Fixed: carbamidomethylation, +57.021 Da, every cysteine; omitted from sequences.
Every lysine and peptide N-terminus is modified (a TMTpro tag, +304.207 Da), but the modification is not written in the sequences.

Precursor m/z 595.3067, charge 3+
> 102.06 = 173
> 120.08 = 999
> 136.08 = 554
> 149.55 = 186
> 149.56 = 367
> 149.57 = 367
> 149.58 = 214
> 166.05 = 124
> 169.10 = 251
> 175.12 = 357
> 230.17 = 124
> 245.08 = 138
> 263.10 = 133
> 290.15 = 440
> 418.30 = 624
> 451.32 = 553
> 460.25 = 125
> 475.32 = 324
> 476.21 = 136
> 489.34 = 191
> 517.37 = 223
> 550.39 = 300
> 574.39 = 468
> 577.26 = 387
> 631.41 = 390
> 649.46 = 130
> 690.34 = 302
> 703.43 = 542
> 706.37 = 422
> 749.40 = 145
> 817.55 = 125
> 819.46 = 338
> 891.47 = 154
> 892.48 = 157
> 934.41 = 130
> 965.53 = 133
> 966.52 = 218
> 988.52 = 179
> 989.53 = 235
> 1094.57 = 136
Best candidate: LGVEFDEITADDR - 99%
Mods: only the fixed ones | Molecular formula: C71[13C]7H123N17[15N]2O28 | Mass error: +1.2 ppm | Intensity explained: 47% | Bond coverage: 11 of 12 | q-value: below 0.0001 | Order taken from the database: A10-D11
Fragment annotation: y1 +R (175.12); y2 +D (290.15); y4 +AD (476.21); y5 +T (577.26); y6 +I (690.34); y8 +DE (934.41); b1 +L (418.30); b2 +G (475.32); b3 +V (574.39); b4 +E (703.43); b6 +FD (965.53); b7 +E (1094.57); int(DE) (245.08); int(FD) (263.10); immonium E (102.06); immonium F (120.08)

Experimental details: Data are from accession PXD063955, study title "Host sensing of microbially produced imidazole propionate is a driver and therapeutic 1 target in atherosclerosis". Origin (species): Mus musculus. The peptides come from proteins digested with trypsin. The spectra come from Orbitrap Fusion, and fragmentation was by HCD.